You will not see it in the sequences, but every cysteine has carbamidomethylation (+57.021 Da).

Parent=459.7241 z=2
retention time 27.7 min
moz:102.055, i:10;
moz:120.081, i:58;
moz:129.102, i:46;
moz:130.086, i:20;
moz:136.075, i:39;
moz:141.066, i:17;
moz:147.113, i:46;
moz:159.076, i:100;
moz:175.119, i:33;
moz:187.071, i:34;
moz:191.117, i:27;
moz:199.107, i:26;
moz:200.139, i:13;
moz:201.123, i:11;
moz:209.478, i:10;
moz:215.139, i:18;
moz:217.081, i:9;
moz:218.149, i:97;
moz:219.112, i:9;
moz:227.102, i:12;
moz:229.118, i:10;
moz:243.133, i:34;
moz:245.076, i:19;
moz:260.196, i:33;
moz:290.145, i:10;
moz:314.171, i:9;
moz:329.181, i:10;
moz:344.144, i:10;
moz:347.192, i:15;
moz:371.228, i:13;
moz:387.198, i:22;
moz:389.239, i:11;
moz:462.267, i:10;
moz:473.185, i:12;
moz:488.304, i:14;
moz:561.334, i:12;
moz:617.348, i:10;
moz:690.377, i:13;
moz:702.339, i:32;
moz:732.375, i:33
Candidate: N[Deamidated]ADEVELK [98%]
Calculated mass: 917.4342 Da; Precursor error: -0.6 ppm; Backbone bonds with an ion: 6 of 7; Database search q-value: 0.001; Protein match: Collagen alpha-1(XII) chain (COL12A1, Q99715); Protein positions: 1337-1344; Observed mass: 917.434 Da; Residues whose order the peaks leave open: N1-A2
Fragment annotation:
moz:102.055, i:10, annotation:E immonium;
moz:120.081, i:58, annotation:none;
moz:129.102, i:46, annotation:y1-18;
moz:130.086, i:20, annotation:y1-17;
moz:136.075, i:39, annotation:none;
moz:141.066, i:17, annotation:none;
moz:147.113, i:46, annotation:y1;
moz:159.076, i:100, annotation:a2;
moz:175.119, i:33, annotation:none;
moz:187.071, i:34, annotation:b2;
moz:191.117, i:27, annotation:none;
moz:199.107, i:26, annotation:none;
moz:200.139, i:13, annotation:none;
moz:201.123, i:11, annotation:none;
moz:209.478, i:10, annotation:none;
moz:215.139, i:18, annotation:none;
moz:217.081, i:9, annotation:none;
moz:218.149, i:97, annotation:none;
moz:219.112, i:9, annotation:none;
moz:227.102, i:12, annotation:none;
moz:229.118, i:10, annotation:none;
moz:243.133, i:34, annotation:none;
moz:245.076, i:19, annotation:none;
moz:260.196, i:33, annotation:y2;
moz:290.145, i:10, annotation:none;
moz:314.171, i:9, annotation:none;
moz:329.181, i:10, annotation:none;
moz:344.144, i:10, annotation:int DEV;
moz:347.192, i:15, annotation:none;
moz:371.228, i:13, annotation:y3-18;
moz:387.198, i:22, annotation:none;
moz:389.239, i:11, annotation:y3;
moz:462.267, i:10, annotation:none;
moz:473.185, i:12, annotation:int DEVE;
moz:488.304, i:14, annotation:y4;
moz:561.334, i:12, annotation:none;
moz:617.348, i:10, annotation:y5;
moz:690.377, i:13, annotation:none;
moz:702.339, i:32, annotation:none;
moz:732.375, i:33, annotation:y6

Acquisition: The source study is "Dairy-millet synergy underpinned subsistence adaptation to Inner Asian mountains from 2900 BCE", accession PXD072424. Sample: Homo sapiens. Palaeoproteomic analysis of archaeological human dental calculus from a long-used mountain cemetery, spanning about 3000 BCE to 1400 CE. It traces dairy consumption, including the milk species, over time alongside isotope evidence for millet consumption. Each run is calculus from one individual, with one individual injected twice. Sample conditions: material: dental calculus; extract: EDTA demineralization, FASP tryptic digest. Proteins were proteolysed with trypsin. Instrument: Q Exactive HF.